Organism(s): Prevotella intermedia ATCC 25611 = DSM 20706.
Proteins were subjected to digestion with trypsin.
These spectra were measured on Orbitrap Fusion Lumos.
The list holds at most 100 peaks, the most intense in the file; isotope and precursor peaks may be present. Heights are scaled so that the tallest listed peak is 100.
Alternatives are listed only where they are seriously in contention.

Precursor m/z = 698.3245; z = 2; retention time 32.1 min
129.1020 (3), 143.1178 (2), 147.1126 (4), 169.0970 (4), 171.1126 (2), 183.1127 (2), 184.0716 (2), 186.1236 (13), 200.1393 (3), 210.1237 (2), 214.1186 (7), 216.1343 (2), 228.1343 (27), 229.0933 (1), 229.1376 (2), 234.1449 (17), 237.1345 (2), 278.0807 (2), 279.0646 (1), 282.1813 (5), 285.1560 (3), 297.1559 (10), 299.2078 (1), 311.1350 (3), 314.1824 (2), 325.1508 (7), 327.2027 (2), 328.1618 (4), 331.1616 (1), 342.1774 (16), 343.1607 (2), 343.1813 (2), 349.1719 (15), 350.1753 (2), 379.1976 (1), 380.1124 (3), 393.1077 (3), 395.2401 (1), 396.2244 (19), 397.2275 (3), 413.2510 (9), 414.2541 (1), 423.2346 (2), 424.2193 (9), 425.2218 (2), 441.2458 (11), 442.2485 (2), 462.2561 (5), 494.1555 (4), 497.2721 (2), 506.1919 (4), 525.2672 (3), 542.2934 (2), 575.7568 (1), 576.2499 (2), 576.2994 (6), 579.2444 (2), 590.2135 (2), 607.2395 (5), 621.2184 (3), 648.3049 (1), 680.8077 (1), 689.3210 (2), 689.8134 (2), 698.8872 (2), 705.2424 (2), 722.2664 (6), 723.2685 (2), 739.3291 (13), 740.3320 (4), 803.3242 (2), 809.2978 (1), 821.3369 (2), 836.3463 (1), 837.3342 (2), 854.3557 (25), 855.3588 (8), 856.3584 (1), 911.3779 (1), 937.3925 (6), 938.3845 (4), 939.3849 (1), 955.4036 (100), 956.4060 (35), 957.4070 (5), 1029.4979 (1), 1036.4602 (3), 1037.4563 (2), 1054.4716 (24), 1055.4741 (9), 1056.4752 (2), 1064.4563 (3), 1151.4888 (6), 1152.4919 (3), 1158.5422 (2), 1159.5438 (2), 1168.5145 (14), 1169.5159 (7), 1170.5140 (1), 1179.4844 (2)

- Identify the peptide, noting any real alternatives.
  GGLNVTDM(diox)NLDSK - 90%

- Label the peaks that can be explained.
  y(1)-H2O at 129.1020, int(GL-CO) at 143.1178, y(1) at 147.1126, int(GL) at 171.1126, int(NV-CO) at 186.1236, a(3) at 200.1393, b(3)-H2O at 210.1237, int(NV) at 214.1186, y(2)-H2O at 216.1343, b(3) at 228.1343, b(3)+i at 229.1376, y(2) at 234.1449, int(M(diox)N) at 278.0807, int(DM(diox)) at 279.0646, int(GLN) at 285.1560, a(4) at 314.1824, b(4)-NH3 at 325.1508, int(LNV) at 327.2027, y(3)-H2O at 331.1616, b(4) at 342.1774, int(NLD) at 343.1607, b(4)+i at 343.1813, y(3) at 349.1719, y(3)+i at 350.1753, int(TDM(diox)) at 380.1124, int(DM(diox)N) at 393.1077, a(5) at 413.2510, a(5)+i at 414.2541, b(5)-H2O at 423.2346, b(5)-NH3 at 424.2193, b(5)-NH3+i at 425.2218, b(5) at 441.2458, b(5)+i at 442.2485, y(4) at 462.2561, int(TDM(diox)N) at 494.1555, int(DM(diox)NL) at 506.1919, b(6)-NH3 at 525.2672, b(6) at 542.2934, y(10)-H2O²⁺ at 575.7568, y(10)-NH3²⁺ at 576.2499, y(5) at 576.2994, parent-H2O²⁺ at 689.3210, parent-NH3²⁺ at 689.8134, y(6) at 739.3291, y(6)+i at 740.3320, b(8)-NH3 at 803.3242, y(7)-H2O at 836.3463, y(7)-NH3 at 837.3342, y(7) at 854.3557, y(7)+i at 855.3588, y(7)+2i at 856.3584, y(8)-H2O at 937.3925, y(8)-NH3 at 938.3845, y(8)-NH3+i at 939.3849, y(8) at 955.4036, y(8)+i at 956.4060, y(8)+2i at 957.4070, y(9)-H2O at 1036.4602, y(9)-H2O+i at 1037.4563, y(9) at 1054.4716, y(9)+i at 1055.4741, y(9)+2i at 1056.4752, y(10)-NH3 at 1151.4888, y(10)-NH3+i at 1152.4919, y(10) at 1168.5145, y(10)+i at 1169.5159, y(10)+2i at 1170.5140

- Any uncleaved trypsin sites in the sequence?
  No missed cleavages.

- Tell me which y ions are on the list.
  y1, y2, y3, y4, y5, y6, y7, y8, y9 and y10.

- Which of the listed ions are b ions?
  b3, b4, b5 and b6.